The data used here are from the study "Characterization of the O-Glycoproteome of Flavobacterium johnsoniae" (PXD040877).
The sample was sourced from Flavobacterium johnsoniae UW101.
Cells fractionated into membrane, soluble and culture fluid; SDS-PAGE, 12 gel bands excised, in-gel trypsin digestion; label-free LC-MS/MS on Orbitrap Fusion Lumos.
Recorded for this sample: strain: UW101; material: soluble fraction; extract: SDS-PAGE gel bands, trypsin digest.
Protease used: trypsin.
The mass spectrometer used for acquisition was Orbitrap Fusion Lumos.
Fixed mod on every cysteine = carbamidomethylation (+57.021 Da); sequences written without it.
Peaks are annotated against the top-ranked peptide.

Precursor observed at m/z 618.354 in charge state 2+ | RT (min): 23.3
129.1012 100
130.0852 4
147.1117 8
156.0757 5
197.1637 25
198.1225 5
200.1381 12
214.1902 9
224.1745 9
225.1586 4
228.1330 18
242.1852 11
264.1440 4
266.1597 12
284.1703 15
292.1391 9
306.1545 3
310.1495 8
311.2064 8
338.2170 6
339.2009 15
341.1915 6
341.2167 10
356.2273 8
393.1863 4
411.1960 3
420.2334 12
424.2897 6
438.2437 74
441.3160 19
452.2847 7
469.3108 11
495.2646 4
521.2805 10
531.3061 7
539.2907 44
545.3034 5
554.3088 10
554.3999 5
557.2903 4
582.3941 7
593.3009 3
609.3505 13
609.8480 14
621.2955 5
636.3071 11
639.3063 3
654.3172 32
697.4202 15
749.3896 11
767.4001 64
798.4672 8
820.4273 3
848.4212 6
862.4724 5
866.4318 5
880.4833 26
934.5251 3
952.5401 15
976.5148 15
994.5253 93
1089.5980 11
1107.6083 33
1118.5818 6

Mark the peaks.
129.1012  y1-H2O
994.5253  y9
438.2437  y4
767.4001  y7
539.2907  y5
1107.6083  y10
654.3172  y6
880.4833  y8
441.3160  a4
228.1330  int. IN
339.2009  b3-NH3
284.1703  y2
697.4202  b6
952.5401  b9
976.5148  y9-H2O
609.8480  precursor-NH3++
609.3505  precursor-H2O++
420.2334  y4-H2O
200.1381  int. IN-CO
266.1597  y2-H2O
749.3896  y7-H2O
469.3108  b4
1089.5980  b10
242.1852  b2
636.3071  y6-H2O
554.3088  y10++
341.2167  int. INI
521.2805  y5-H2O
224.1745  b2-H2O
214.1902  a2
292.1391  int. PGH
798.4672  b7
147.1117  y1
356.2273  b3
582.3941  b5
452.2847  b4-NH3
338.2170  b3-H2O
341.1915  y3
554.3999  a5
545.3034  b10++
862.4724  y8-H2O
225.1586  b2-NH3
393.1863  int. TPGH
130.0852  y1-NH3
934.5251  b9-H2O

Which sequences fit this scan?
1) KINILDTPGHK (very high)

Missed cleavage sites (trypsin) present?
It contains 1, located after K1.

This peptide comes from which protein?
Peptide chain release factor 3 (prfC, A5FIJ7), residues 80 to 90.

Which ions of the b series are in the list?
b2, b3, b4, b5, b6, b7, b9 and b10.